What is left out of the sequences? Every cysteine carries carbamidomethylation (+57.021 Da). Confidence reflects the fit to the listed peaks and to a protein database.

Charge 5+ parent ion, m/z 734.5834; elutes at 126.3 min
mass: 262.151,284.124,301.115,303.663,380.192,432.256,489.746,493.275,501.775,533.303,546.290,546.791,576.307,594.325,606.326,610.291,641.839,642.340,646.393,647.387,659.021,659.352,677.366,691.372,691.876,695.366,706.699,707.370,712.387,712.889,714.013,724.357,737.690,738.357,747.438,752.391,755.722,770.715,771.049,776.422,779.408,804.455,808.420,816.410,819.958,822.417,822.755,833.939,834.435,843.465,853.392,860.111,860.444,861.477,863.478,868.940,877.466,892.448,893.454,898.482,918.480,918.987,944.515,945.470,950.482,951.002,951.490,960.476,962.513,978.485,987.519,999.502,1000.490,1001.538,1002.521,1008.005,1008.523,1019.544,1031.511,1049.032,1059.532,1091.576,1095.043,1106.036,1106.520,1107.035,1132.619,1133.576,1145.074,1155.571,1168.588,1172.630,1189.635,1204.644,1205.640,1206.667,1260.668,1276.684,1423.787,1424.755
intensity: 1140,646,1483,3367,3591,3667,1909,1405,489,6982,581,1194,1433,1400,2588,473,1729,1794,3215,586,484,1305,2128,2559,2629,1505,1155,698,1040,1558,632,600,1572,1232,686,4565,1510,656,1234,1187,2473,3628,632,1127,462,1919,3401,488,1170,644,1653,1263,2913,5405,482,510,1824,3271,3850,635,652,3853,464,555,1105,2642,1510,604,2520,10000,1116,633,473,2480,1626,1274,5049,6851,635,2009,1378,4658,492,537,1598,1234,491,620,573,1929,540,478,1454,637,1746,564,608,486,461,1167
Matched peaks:
| m/z | ion |
|---|---|
| 262.151 | y2 |
| 284.124 | int GPE |
| 380.192 | b3 |
| 432.256 | y4 |
| 489.746 | b9++ |
| 493.275 | b4 |
| 533.303 | y5 |
| 546.290 | b10++ |
| 576.307 | b5-H2O |
| 594.325 | b5 |
| 646.393 | y6 |
| 677.366 | b6-H2O |
| 695.366 | b6 |
| 706.699 | y23+++ |
| 714.013 | b20+++ |
| 737.690 | b21+++ |
| 747.438 | y7 |
| 752.391 | b7 |
| 755.722 | y24+++ |
| 770.715 | b22+++ |
| 771.049 | b22+++ iso1 |
| 779.408 | y25+++ |
| 804.455 | y8 |
| 822.417 | y26+++ |
| 822.755 | y26+++ iso1 |
| 833.939 | y18++ |
| 843.465 | y9-H2O |
| 860.111 | y27+++ |
| 860.444 | y27+++ iso1 |
| 861.477 | y9 |
| 918.987 | y20++ |
| 944.515 | y10-H2O |
| 945.470 | b18++ |
| 960.476 | b9-H2O |
| 962.513 | y10 |
| 978.485 | b9 |
| 987.519 | y21++ |
| 1001.538 | y11-H2O |
| 1002.521 | y11-NH3 |
| 1019.544 | y11 |
| 1059.532 | y23++ |
| 1091.576 | b10 |
| 1106.036 | b21++ |
| 1132.619 | y12 |
| 1155.571 | b22++ |
| 1168.588 | y25++ |
| 1172.630 | y13-NH3 |
| 1189.635 | y13 |
| 1204.644 | b11 |
First choice: IHELTTGPEILEAFGSHGLDAVVAGIGTGGTITGISR, carrying a sodium ion in place of a proton (+21.982 Da) at an undetermined site
Confidence in the match: 90%
Competing matches: none found
Protein's organism: Streptococcus mutans
Precursor neutral mass: 3667.881 Da

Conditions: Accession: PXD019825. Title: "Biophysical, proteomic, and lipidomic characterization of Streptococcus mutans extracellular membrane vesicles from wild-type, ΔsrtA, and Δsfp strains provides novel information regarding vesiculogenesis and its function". The specimen is from Streptococcus mutans serotype C. Experimental condition: material: cytoplasmic membrane; medium: Terleckyj defined medium; genotype: wild type. Protease: trypsin. Data were collected on Q Exactive HF.